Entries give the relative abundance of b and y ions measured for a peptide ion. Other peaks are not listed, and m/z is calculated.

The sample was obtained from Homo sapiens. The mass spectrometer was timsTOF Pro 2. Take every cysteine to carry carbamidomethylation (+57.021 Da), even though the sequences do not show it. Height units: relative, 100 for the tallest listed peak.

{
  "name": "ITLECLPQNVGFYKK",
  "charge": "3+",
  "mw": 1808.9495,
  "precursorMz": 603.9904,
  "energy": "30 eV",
  "mz": [438.2711, 540.7955, 585.3395, 597.3375, 617.2963, 642.3610, 677.3528, 730.3804, 741.4294, 741.8741, 798.4161, 848.9400, 855.4723, 983.5309, 1080.5836, 1193.6677, 1353.6984, 1482.7410],
  "intensity": [8, 34, 8, 88, 18, 49, 33, 27, 42, 38, 22, 16, 32, 23, 100, 26, 49, 32],
  "ion": ["y3", "y9^2+", "y4", "y10^2+", "b5", "y5", "y11^2+", "b6", "y6", "y12^2+", "y13^2+", "y14^2+", "y7", "y8", "y9", "y10", "y11", "y12"]
}

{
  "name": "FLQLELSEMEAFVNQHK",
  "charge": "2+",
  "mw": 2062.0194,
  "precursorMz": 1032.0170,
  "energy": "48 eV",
  "mz": [389.2183, 625.3416, 631.3450, 772.4100, 972.4897, 1674.8156],
  "intensity": [15, 37, 100, 32, 16, 32],
  "ion": ["b3", "y5", "b5", "y6", "y8", "y14"]
}

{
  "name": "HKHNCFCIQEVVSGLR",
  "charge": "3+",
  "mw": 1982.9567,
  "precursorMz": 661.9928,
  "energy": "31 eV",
  "mz": [266.1661, 345.2245, 412.6847, 432.2565, 492.7000, 517.2630, 531.3250, 549.2420, 613.2713, 630.3933, 677.2936, 677.7926, 727.3268, 759.4359, 791.3793, 824.3621, 887.4945, 984.3927, 1000.5786, 1160.6093, 1225.5354],
  "intensity": [25, 25, 19, 61, 74, 17, 100, 43, 45, 18, 12, 33, 15, 28, 27, 14, 43, 5, 16, 23, 12],
  "ion": ["y5^2+", "y3", "b6^2+", "y4", "b7^2+", "b4", "y5", "b8^2+", "b9^2+", "y6", "b5", "b10^2+", "b11^2+", "y7", "y13^2+", "b6", "y8", "b7", "y9", "y10", "b9"]
}

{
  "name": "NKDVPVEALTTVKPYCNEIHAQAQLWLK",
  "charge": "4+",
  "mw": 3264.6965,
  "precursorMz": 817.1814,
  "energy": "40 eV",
  "mz": [243.1452, 327.1845, 358.1721, 427.2243, 446.2762, 457.2405, 547.8089, 554.2933, 559.3602, 604.3510, 653.3617, 687.4188, 698.3958, 758.4559, 782.4043, 853.4414, 886.5145, 908.4691, 935.9671, 957.5516, 966.5255, 1000.0145, 1049.5487, 1086.5540, 1094.6106, 1150.5964, 1155.0834, 1207.1384, 1207.6946, 1242.6570, 1307.1783, 1450.7802],
  "intensity": [65, 67, 83, 24, 60, 44, 100, 26, 11, 65, 24, 23, 49, 26, 36, 12, 27, 23, 81, 29, 12, 11, 49, 23, 50, 36, 47, 21, 61, 58, 33, 11],
  "ion": ["b2", "b6^2+", "b3", "b8^2+", "y3", "b4", "y9^2+", "b5", "y4", "y10^2+", "b6", "y5", "b13^2+", "y6", "b7", "b8", "y7", "b16^2+", "y15^2+", "y8", "b9", "y16^2+", "y17^2+", "b19^2+", "y9", "y19^2+", "b20^2+", "y20^2+", "y10", "y21^2+", "y22^2+", "y12"]
}

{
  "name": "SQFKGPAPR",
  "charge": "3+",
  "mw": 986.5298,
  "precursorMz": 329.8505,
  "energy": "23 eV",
  "mz": [272.1717, 440.2616, 497.2831, 548.2827, 625.3780],
  "intensity": [97, 37, 100, 17, 86],
  "ion": ["y2", "y4", "y5", "b5", "y6"]
}

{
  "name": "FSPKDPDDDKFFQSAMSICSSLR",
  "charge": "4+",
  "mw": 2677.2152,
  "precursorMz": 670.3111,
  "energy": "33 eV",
  "mz": [460.2554, 462.2671, 575.2824, 622.2977, 646.7933, 720.3275, 735.3818, 822.4138, 863.3914, 902.3890, 953.4543, 1152.5010],
  "intensity": [92, 94, 49, 43, 87, 81, 98, 100, 43, 81, 57, 21],
  "ion": ["b4", "y4", "b5", "y5", "b11^2+", "b12^2+", "y6", "y7", "b15^2+", "b8", "y8", "b20^2+"]
}

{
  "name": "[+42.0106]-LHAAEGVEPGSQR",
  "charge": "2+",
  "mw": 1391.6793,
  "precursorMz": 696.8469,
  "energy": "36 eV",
  "mz": [303.1775, 364.1979, 390.2096, 435.2350, 946.4629, 958.4589, 1029.4960],
  "intensity": [18, 30, 17, 21, 15, 100, 17],
  "ion": ["y2", "b3", "y3", "b4", "b9", "y9", "y10"]
}

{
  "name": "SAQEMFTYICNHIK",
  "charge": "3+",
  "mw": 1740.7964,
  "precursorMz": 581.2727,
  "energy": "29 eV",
  "mz": [397.2558, 474.2420, 511.2987, 524.7659, 547.2181, 598.3000, 671.3293, 728.3416, 784.4134, 947.4767, 1048.5244, 1195.5929, 1455.6759],
  "intensity": [30, 38, 38, 77, 18, 85, 81, 63, 100, 15, 16, 30, 14],
  "ion": ["y3", "y7^2+", "y4", "y8^2+", "b5", "y9^2+", "y5", "y11^2+", "y6", "y7", "y8", "y9", "y11"]
}

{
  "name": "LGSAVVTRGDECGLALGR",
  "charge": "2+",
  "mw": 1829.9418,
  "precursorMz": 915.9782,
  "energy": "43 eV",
  "mz": [416.2616, 527.3188, 746.3978, 784.4676, 875.4404, 956.5160, 1085.5586, 1656.8374],
  "intensity": [100, 29, 39, 37, 43, 81, 54, 50],
  "ion": ["y4", "b6", "y7", "b8", "y8", "b10", "b11", "b17"]
}

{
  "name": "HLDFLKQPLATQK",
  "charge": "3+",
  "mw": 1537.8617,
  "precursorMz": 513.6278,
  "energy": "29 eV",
  "mz": [251.1503, 275.1714, 366.1772, 376.2191, 441.7452, 513.2456, 546.8137, 560.3402, 582.3322, 626.3297, 644.8666, 657.3930, 754.4246],
  "intensity": [26, 50, 10, 100, 31, 44, 12, 93, 10, 85, 21, 87, 31],
  "ion": ["b2", "y2", "b3", "y3", "b7^2+", "b4", "b9^2+", "y5", "b10^2+", "b5", "y11^2+", "y6", "b6"]
}

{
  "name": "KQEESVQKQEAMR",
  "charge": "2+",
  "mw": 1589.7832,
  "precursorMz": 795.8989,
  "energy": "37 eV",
  "mz": [386.2034, 506.2391, 634.2977, 829.4050, 890.4512, 989.5197, 1462.6954],
  "intensity": [23, 49, 26, 100, 91, 95, 51],
  "ion": ["b3", "y4", "y5", "b7", "y7", "y8", "y12"]
}

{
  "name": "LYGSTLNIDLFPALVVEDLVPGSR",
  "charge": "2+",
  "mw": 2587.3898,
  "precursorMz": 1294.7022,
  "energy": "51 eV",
  "mz": [416.2252, 628.3777, 862.4669, 971.5156, 1237.6464, 1351.7579, 1518.8203, 1611.9105, 1617.8887],
  "intensity": [100, 23, 27, 10, 20, 19, 29, 23, 21],
  "ion": ["y4", "y6", "b8", "y9", "b11", "y13", "b14", "y15", "b15"]
}

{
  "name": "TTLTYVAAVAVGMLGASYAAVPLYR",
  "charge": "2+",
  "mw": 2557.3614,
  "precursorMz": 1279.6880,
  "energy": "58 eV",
  "mz": [417.2344, 548.3191, 647.3875, 679.3661, 718.4246, 789.4617, 821.4404, 920.5088, 952.5251, 991.5459, 1039.5571, 1147.6357, 1167.6157, 1278.6763, 1280.6997, 1391.7603, 1411.7402, 1468.7617, 1567.8301, 1638.8672],
  "intensity": [31, 48, 100, 27, 13, 64, 26, 57, 43, 13, 13, 30, 43, 80, 25, 14, 12, 31, 49, 36],
  "ion": ["b4", "y4", "y5", "b6", "y6", "y7", "b8", "b9", "y8", "b10", "y9", "b12", "y11", "b13", "y12", "b14", "y13", "y14", "y15", "y16"]
}

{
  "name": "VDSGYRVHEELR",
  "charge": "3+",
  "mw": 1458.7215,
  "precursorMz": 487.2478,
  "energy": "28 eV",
  "mz": [288.2030, 391.7114, 417.2456, 469.7620, 522.2489, 546.2882, 551.2936, 579.8044, 623.3204, 678.3206, 680.8339, 683.3471, 782.4155],
  "intensity": [8, 4, 17, 19, 26, 26, 10, 28, 100, 4, 49, 27, 11],
  "ion": ["y2", "y6^2+", "y3", "y7^2+", "b9^2+", "y4", "y8^2+", "y9^2+", "y10^2+", "b6", "y11^2+", "y5", "y6"]
}